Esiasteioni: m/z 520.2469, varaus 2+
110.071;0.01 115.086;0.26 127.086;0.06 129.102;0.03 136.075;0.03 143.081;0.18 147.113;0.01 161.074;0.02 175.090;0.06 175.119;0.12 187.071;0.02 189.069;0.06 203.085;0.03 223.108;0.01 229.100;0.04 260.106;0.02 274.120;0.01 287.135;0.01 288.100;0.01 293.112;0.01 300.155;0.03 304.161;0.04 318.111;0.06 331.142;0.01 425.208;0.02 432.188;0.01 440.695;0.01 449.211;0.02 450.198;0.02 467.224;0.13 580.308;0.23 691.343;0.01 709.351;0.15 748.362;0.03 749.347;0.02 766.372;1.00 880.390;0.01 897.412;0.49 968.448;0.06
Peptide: AAMGELYER (0.99)
Molecular formula: C44H70N12O15S; Mass error: -1.1 ppm; Intensity explained: 94%; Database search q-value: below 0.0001; Source protein: Neurofilament heavy polypeptide (Nefh, P19246); Protein positions: 138-146; Measured neutral mass: 1038.479 Da; Order not shown by the fragments: none
What each peak is:
175.119 y1
304.161 y2
467.224 y3
580.308 y4
709.351 y5
766.372 y6
897.412 y7
449.211 y7^2
968.448 y8
143.081 b2
274.120 b3
331.142 b4
287.135 y2-17
450.198 y3-17
691.343 y5-18
748.362 y6-18
749.347 y6-17
880.390 y7-17
440.695 y7-17^2
115.086 a2
161.074 internal MG-28
175.090 internal AM-28
187.071 internal GE
189.069 internal MG
203.085 internal AM
260.106 internal AMG
293.112 internal YE
300.155 internal GEL
318.111 internal MGE
136.075 imm. Y

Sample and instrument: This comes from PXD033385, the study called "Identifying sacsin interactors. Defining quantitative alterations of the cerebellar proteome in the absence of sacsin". Species in the dataset: Homo sapiens and Mus musculus. Sample details: strain: C57BL/6; material: cerebellum; genotype: Sacs knockout; extract: whole tissue lysate (8 M urea); method: Orbitrap Exploris 480. Digestion enzyme: trypsin. Fragmented using HCD.